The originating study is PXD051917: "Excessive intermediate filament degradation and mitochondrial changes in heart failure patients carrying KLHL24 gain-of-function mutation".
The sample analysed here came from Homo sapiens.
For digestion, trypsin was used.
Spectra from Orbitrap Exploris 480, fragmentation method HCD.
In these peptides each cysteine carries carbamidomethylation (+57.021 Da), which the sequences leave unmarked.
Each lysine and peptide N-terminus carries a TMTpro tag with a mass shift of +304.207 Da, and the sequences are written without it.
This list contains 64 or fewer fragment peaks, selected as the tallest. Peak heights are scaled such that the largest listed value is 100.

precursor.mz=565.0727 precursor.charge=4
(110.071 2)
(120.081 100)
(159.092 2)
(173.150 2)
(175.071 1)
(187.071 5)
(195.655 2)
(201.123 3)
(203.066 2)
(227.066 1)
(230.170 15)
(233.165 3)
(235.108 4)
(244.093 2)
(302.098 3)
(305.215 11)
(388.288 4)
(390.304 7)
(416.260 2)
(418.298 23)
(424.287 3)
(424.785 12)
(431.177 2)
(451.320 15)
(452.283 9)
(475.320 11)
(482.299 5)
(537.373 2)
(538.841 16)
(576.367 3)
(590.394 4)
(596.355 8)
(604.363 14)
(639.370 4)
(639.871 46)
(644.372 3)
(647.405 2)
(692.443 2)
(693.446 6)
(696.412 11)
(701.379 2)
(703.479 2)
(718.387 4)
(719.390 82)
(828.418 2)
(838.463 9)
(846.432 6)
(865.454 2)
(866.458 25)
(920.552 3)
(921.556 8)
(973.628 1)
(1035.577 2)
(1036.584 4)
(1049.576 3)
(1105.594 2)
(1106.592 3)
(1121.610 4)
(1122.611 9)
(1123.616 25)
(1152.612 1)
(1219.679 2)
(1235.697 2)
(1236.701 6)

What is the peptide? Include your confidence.
IGEDFISDLDQLRK
Estimated probability: 0.99

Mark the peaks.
{"120.081": "immonium F", "719.390": "b4", "639.871": "y8(2+)", "866.458": "b5", "418.298": "b1", "538.841": "y6(2+)", "451.320": "y1", "604.363": "b3", "424.785": "y4(2+)", "305.215": "tag ion", "696.412": "y9(2+)", "475.320": "b2", "838.463": "a5", "596.355": "y7(2+)", "390.304": "a1", "187.071": "internal-GE", "482.299": "y5(2+)", "590.394": "y2-NH3", "302.098": "internal-GED", "201.123": "internal-IS", "576.367": "a3", "703.479": "y3-NH3", "701.379": "b4-H2O", "244.093": "internal-DQ", "203.066": "internal-SD", "431.177": "internal-SDLD", "175.071": "internal-SD-CO"}

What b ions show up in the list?
b1, b2, b3, b4 and b5.

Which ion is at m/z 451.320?
Peak m/z 451.320 -> y1: the last residue (K), charge 1+.